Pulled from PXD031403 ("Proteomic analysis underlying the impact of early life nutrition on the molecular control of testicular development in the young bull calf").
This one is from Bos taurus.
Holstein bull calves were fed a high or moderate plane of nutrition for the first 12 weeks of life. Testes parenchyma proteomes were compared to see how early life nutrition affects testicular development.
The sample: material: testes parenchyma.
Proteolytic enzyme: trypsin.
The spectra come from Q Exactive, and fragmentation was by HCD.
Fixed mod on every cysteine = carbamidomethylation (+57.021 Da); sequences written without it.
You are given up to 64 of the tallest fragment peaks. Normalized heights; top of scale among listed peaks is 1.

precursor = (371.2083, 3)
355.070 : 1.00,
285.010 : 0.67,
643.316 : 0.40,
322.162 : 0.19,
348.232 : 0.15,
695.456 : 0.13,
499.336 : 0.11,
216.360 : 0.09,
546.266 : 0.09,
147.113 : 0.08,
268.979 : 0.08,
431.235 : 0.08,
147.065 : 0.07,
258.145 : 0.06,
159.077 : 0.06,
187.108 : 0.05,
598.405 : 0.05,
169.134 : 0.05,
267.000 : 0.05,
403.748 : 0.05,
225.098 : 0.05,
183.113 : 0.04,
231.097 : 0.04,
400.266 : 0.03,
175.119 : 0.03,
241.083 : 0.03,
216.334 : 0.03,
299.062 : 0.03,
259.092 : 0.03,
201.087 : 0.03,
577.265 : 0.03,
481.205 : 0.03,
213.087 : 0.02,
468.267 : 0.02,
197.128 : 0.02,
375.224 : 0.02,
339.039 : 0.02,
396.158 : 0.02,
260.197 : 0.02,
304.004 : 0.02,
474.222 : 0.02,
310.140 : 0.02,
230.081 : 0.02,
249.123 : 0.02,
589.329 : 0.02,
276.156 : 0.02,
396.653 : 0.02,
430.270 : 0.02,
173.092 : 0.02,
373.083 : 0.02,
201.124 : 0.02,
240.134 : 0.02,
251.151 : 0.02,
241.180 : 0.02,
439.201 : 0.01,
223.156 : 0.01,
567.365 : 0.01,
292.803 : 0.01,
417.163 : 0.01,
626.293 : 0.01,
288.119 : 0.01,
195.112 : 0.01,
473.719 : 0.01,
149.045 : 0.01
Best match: SAEEPVVRPK (very strong, 99%)
PTMs: none | Theoretical neutral mass: 1110.6033 Da | Error: -0.2 ppm | Cleavages seen: 7 of 9 | Taxon: Bos taurus | Measured neutral mass: 1110.603 Da
Ions assigned: 147.113 = y1, 159.077 = b2, 288.119 = b3, 348.232 = y6^2, 400.266 = y3, 403.748 = y7-H2O^2, 417.163 = b4, 468.267 = y8-H2O^2, 499.336 = y4, 598.405 = y5, 695.456 = y6